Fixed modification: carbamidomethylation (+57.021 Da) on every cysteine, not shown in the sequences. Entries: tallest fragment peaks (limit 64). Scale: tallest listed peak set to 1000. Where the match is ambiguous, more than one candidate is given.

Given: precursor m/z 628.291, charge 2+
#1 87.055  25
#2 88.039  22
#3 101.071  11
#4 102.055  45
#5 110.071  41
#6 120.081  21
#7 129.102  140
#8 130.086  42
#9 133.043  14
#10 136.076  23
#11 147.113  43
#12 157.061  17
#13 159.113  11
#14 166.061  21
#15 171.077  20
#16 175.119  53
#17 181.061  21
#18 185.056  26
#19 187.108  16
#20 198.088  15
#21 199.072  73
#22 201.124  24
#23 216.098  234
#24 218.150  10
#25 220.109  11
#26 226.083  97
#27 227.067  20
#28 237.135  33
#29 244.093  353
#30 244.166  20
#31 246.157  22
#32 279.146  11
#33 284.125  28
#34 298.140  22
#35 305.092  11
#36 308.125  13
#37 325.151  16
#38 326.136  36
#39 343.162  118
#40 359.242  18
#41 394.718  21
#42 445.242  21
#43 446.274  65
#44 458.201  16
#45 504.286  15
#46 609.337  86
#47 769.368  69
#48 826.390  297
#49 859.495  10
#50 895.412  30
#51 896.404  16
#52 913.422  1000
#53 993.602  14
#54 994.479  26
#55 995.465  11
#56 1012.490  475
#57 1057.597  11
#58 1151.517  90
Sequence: NEVSGCYSLAR (99%)
Calculated monoisotopic mass: 1254.5663 Da
Explained intensity: 79%
Measured neutral mass: 1254.567 Da
Residues the ladder does not order: N1-E2
What each peak is:
a1	87.055
imm E	102.055
imm C(cam)	133.043
imm Y	136.076
int(VS-CO)	159.113
y1	175.119
int(VS)	187.108
int(SL)	201.124
a2	216.098
b2-H2O	226.083
b2-NH3	227.067
b2	244.093
y2	246.157
int(SGC)	305.092
b3-H2O	325.151
b3-NH3	326.136
b3	343.162
y3	359.242
y4	446.274
y5	609.337
y6	769.368
y7	826.390
y8-H2O	895.412
y8-NH3	896.404
y8	913.422
y9-H2O	994.479
y9-NH3	995.465
y9	1012.490

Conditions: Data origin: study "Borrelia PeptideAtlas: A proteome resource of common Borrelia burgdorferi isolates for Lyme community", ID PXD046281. Sample source (organism): Borreliella burgdorferi. Sample conditions: run type: fraction series; strain: B31-5A4; extract: total proteome, high pH reversed-phase fractionation; fraction: fraction 10.